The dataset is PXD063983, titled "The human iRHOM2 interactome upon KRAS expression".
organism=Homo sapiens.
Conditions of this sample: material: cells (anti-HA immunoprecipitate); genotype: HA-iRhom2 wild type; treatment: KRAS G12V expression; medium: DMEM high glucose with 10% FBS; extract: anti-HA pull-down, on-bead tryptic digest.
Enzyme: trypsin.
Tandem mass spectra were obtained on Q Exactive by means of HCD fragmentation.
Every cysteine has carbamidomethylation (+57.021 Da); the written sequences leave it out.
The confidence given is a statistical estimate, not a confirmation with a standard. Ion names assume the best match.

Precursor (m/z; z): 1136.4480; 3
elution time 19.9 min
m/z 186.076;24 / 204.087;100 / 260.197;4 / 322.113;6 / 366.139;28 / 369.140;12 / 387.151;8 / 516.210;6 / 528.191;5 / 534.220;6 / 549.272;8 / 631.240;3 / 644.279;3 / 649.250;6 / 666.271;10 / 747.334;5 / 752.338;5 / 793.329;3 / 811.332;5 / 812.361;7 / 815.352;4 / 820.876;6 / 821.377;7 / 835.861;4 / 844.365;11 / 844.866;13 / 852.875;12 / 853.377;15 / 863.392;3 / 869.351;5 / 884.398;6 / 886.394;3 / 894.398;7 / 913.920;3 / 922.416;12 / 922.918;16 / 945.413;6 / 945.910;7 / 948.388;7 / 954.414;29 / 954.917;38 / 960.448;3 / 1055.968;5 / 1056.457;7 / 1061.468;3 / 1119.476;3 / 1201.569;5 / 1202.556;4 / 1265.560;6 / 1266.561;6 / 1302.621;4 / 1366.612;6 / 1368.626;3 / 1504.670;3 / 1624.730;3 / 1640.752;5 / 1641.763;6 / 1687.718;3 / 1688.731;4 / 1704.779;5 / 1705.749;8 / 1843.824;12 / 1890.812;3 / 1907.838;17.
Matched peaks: HexNAc-H2O at 186.076, HexNAc at 204.087, y2 at 260.197, b3-NH3 at 322.113, HexHexNAc at 366.139, Hex2HexNAc at 528.191, y4 at 549.272, b6 at 644.279, y6-CH4SO at 747.334, y12^2+ at 752.338, y6-H2O at 793.329, y6 at 811.332, Y0^2+ at 852.875, Y0^2+ isotope at 853.377, y7-CH4SO at 884.398, y7 at 948.388, Y1^2+ at 954.414, Y1^2+ isotope at 954.917, y8 at 1061.468, y10-CH4SO at 1201.569, y10 at 1265.560, y10 isotope at 1266.561, y11-CH4SO at 1302.621, y11 at 1366.612, Y1 at 1907.838
Ranked matches:
* SN[Glycan:HexNAc2Hex8]HTGFLHM[Oxidation]DCEIK: probable, 90%
Mods: an N-glycan of composition HexNAc2Hex8 on N2 and oxidation on M9; Chemical formula: C135H215N23O74S2; Theoretical neutral mass: 3406.3209 Da; Precursor mass error: +0.4 ppm; Intensity explained: 59%; Backbone bonds with an ion: 8 of 13; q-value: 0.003; Taxon: Homo sapiens; Neutral mass: 3406.322 Da